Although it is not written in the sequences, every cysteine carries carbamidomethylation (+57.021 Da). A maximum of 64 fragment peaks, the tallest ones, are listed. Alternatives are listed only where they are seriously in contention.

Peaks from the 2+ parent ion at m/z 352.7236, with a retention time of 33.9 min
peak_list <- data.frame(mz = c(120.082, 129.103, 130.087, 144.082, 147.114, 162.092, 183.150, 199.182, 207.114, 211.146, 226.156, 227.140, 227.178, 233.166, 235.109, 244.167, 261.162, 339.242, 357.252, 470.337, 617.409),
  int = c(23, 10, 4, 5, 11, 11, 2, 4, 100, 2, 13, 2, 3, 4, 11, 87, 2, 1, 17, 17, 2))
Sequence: SFILPK (confidence 90%); else SFLLPK (confidence 10%)
The sequence fits with Ile and with Leu.
Elemental formula: C35H57N7O8
Calculated monoisotopic mass: 703.4269 Da
Error: +8.2 ppm
Share of listed intensity explained: 95%
Order taken from the database: none
Peak labels under the best match: 120.082 = imm(F), 129.103 = y1-H2O+, 130.087 = y1-NH3+, 147.114 = y1+, 183.150 = internal LP-CO, 199.182 = internal IL-CO, 207.114 = a2+, 211.146 = internal LP, 226.156 = y2-H2O+, 227.140 = y2-NH3+, 227.178 = internal IL, 233.166 = internal FI-CO, 235.109 = b2+, 244.167 = y2+, 261.162 = internal FI, 339.242 = y3-H2O+, 357.252 = y3+, 470.337 = y4+, 617.409 = y5+

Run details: Organism of origin: Homo sapiens. The proteins had been digested by trypsin. Note that fragmentation was by HCD.